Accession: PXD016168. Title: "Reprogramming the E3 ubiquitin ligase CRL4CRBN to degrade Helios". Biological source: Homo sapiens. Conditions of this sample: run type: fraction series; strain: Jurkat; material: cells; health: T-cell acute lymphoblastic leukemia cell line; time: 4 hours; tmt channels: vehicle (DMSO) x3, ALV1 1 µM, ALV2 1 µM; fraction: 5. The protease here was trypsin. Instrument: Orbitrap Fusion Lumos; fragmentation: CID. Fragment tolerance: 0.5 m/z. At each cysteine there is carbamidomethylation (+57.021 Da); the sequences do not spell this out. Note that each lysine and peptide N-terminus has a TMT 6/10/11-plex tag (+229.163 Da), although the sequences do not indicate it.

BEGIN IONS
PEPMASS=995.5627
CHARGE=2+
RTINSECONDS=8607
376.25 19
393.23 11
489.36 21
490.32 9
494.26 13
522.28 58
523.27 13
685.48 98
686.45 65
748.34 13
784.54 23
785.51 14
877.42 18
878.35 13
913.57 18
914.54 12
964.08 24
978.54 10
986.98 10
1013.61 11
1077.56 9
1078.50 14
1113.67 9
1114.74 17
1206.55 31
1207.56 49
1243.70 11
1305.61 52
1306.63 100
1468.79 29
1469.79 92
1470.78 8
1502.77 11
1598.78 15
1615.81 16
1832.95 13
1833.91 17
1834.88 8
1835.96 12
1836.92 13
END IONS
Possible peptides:
- YEPEETVEVPVLK - very high
Modified residues: only the fixed ones; Molecular formula: C86[13C]8H150N16[15N]2O28; Calculated monoisotopic mass: 1989.1076 Da; Precursor mass error: +1.6 ppm; Intensity explained: 48%; Bond coverage: 10 of 12; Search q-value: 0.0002
Peak annotations:
mz,ion
685.48,y4
522.28,b2
1305.61,b9
1206.55,b8
1468.79,y11
784.54,y5
489.36,y2
376.25,y1
913.57,y6
877.42,b5
785.51,y5 iso1
523.27,b2 iso1
748.34,b4
878.35,b5 iso1
494.26,a2
914.54,y6 iso1
393.23,b1
978.54,b6
1077.56,b7
1113.67,y8